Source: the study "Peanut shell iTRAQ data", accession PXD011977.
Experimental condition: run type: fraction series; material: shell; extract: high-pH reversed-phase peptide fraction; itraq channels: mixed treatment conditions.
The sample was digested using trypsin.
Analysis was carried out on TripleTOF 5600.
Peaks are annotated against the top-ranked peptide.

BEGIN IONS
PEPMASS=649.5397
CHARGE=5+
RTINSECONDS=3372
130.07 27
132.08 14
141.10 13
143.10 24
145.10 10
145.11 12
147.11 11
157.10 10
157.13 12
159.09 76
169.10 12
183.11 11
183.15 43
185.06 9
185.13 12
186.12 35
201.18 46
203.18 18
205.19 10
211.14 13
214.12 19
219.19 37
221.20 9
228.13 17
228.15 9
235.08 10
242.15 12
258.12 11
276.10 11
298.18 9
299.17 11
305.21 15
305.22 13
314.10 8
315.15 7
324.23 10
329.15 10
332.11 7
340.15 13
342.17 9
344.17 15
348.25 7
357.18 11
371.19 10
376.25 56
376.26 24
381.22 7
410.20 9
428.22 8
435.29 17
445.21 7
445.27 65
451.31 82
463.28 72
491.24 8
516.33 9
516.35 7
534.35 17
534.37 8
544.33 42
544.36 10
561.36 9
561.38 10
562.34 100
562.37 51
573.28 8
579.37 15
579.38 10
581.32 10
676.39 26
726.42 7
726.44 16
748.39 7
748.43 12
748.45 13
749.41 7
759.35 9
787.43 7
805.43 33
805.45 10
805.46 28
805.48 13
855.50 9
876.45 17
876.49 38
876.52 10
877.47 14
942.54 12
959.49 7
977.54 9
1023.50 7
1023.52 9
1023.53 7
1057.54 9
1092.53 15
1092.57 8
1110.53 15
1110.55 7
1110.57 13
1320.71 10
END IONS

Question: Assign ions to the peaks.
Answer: 451.31 is y1, 579.38 is y2, 726.44 is y3, 855.50 is y4, 942.54 is y5, 1057.54 is y6, 376.25 is b1, 463.28 is b2, 562.34 is b3, 748.43 is b4, 805.45 is b5, 876.49 is b6, 1023.53 is b7, 1110.55 is b8, 1320.71 is b10, 445.27 is b2-H2O, 544.33 is b3-H2O, 787.43 is b5-H2O, 1092.53 is b8-H2O, 348.25 is a1, 435.29 is a2, 534.35 is a3, 276.10 is int(GAM(+15.99)), 298.18 is int(SPI), 299.17 is int(ALN), 324.23 is int(PII), 329.15 is int(NVD), 428.22 is int(QEVA), 445.21 is int(M(+15.99)SPI), 159.09 is immonium W

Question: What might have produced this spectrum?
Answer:
#1 (+304.21)-ASVWGAM(+15.99)SPIIQEVALNVDSEFQK(+304.21): near certain

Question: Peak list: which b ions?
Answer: b1, b2, b3, b4, b5, b6, b7, b8 and b10.

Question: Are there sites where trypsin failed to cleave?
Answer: Zero.

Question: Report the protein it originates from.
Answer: Cupin type-1 domain-containing protein (Ahy_A03g010686, A0A445DN63), residues 376 to 399 (other genes whose proteins hold it: 1).

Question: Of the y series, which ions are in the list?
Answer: y1, y2, y3, y4, y5 and y6.